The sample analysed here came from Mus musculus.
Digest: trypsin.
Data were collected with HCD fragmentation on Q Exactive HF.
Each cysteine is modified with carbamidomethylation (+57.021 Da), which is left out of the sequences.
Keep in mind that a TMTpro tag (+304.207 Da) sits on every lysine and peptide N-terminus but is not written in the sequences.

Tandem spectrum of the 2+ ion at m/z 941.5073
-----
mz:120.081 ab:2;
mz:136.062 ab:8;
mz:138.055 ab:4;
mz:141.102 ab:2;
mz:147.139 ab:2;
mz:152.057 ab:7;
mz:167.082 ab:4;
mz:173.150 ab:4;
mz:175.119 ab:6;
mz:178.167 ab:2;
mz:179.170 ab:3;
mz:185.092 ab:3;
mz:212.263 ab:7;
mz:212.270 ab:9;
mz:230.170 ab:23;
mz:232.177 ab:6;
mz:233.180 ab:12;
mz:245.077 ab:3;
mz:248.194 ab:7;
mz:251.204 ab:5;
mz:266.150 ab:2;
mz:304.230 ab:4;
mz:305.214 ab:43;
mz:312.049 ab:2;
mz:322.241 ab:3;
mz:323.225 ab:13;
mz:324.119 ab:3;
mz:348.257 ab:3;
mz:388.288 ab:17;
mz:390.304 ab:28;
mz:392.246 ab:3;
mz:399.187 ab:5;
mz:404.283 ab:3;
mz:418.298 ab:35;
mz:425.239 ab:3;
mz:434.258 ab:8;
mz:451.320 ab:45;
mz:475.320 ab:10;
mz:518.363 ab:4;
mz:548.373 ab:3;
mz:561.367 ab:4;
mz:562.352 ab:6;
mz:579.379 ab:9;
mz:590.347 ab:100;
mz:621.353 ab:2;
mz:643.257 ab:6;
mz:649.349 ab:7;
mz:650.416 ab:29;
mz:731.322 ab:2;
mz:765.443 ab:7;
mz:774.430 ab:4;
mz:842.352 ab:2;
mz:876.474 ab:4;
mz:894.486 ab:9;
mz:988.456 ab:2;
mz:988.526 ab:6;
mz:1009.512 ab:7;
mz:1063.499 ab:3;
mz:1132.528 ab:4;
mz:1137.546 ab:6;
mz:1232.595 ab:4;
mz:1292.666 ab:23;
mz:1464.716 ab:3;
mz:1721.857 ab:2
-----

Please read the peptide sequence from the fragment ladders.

A neutral mass of 1881.000 Da follows from the precursor at m/z 941.5073 with charge 2+.

y series, read from the C-terminus, starting from water plus a proton (19.018):
y1 451.320: +432.302 = K(+304.21)
y2 579.379: +128.059 = Q
y3 650.416: +71.037 = A
y4 765.443: +115.027 = D
y5 894.486: +129.043 = E
y6 1009.512: +115.026 = D
y? 1292.666: +283.154 = a gap, left open
y? 1464.716: +172.050 = maybe D + G; order not shown
Delta (MH+ - last y): 417.29 = L/I with the terminal +304.21

b series, read from the N-terminus, starting from a proton (1.007):
b1 418.298: +417.291 = L/I with the terminal +304.21
b2 475.320: +57.022 = G
b3 590.347: +115.027 = D
b5 774.430: +184.083 = maybe P + S; order not shown
b7 988.526: +214.096 = maybe D + V; order not shown
b9 1232.595: +244.069 = maybe D + E, or M(+15.99) + P; order not shown
Subtracting water and the last b ion from MH+: 631.40 = a gap, left open

Given the precursor mass, the b ion at 774.430 and the y ion at 1009.512 break bonds that are 99.07 apart: V

The steps fix LGD<gap 184.083>VDEDAQK, where a mass stands for residues that they leave open. I and L are not distinguished.

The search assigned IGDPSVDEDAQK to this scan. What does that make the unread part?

The gap of 184.083 is PS, calculated 184.085.
Total: 1880.998 Da calculated, 1881.000 Da from the precursor.

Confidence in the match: secure
Labelled peaks:
y1: 451.32
y2: 579.38
y3: 650.42
y4: 765.44
y5: 894.49
y6: 1009.51
y9: 1292.67
y11: 1464.72
b1: 418.30
b2: 475.32
b3: 590.35
b5: 774.43
b7: 988.53
b9: 1232.60
y2-H2O: 561.37
y5-H2O: 876.47
a1: 390.30
a3: 562.35
int PS-H2O: 167.08
int PS: 185.09
int DE: 245.08
int DPSV: 399.19
int PSVDED: 643.26
intact tag: 305.21